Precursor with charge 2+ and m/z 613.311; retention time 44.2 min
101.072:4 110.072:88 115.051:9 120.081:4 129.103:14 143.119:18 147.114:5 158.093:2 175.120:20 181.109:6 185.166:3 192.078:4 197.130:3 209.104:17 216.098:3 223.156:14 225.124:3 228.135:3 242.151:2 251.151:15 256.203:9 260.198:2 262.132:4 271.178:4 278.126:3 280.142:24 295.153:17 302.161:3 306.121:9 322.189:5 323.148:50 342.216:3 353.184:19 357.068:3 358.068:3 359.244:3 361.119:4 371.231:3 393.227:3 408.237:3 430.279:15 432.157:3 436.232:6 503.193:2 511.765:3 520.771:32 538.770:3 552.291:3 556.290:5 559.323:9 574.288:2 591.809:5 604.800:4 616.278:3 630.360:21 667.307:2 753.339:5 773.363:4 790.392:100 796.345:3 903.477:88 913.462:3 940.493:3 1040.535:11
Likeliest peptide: (+43.01)-AAHLC(+57.02)AEAALR
Assignment confidence: 99%
Modifications: carbamylation on the N-terminus and carbamidomethylation on C5
Formula: C50H84N18O16S
Theoretical neutral mass: 1224.6033 Da
Share of listed intensity explained: 76%
Bond coverage: 9 of 10
Protein match: Proliferation-associated protein 2G4 (PA2G4, Q9UQ80)
Protein positions: 145-155
Neutral mass: 1224.607 Da
Fragment matches:
101.072 4 ?
110.072 88 imm H
115.051 9 b(1)
120.081 4 ?
129.103 14 ?
143.119 18 ?
147.114 5 ?
158.093 2 a(2)
175.120 20 y(1)
181.109 6 AH-CO internal
185.166 3 ?
192.078 4 ?
197.130 3 ?
209.104 17 AH internal
216.098 3 ?
223.156 14 HL-CO internal
225.124 3 ?
228.135 3 ?
242.151 2 ?
251.151 15 HL internal
256.203 9 ?
260.198 2 ?
262.132 4 ?
271.178 4 y(2)-NH3
278.126 3 ?
280.142 24 ?
295.153 17 a(3)
302.161 3 ?
306.121 9 ?
322.189 5 AHL internal
323.148 50 b(3)
342.216 3 y(3)-NH3
353.184 19 ?
357.068 3 ?
358.068 3 ?
359.244 3 y(3)
361.119 4 C(+57.02)AE internal
371.231 3 ?
393.227 3 ?
408.237 3 a(4)
430.279 15 y(4)
432.157 3 C(+57.02)AEA internal
436.232 6 b(4)
503.193 2 ?
511.765 3 y(9)-H2O(2+)
520.771 32 y(9)(2+)
538.770 3 ?
552.291 3 ?
556.290 5 y(10)(2+)
559.323 9 y(5)
574.288 2 ?
591.809 5 ?
604.800 4 p-NH3(2+)
616.278 3 ?
630.360 21 y(6)
667.307 2 b(6)
753.339 5 ?
773.363 4 y(7)-NH3
790.392 100 y(7)
796.345 3 b(7)
903.477 88 y(8)
913.462 3 ?
940.493 3 ?
1040.535 11 y(9)

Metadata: Material from Homo sapiens was analysed. Experimental condition: clinical group: histologically normal; time: adult; material: heart; extract: basic reversed-phase peptide fractionation; method: basic reversed-phase fractionation, LTQ Orbitrap Velos; fraction: 16. Protein digestion was performed with trypsin. Frag. method: HCD.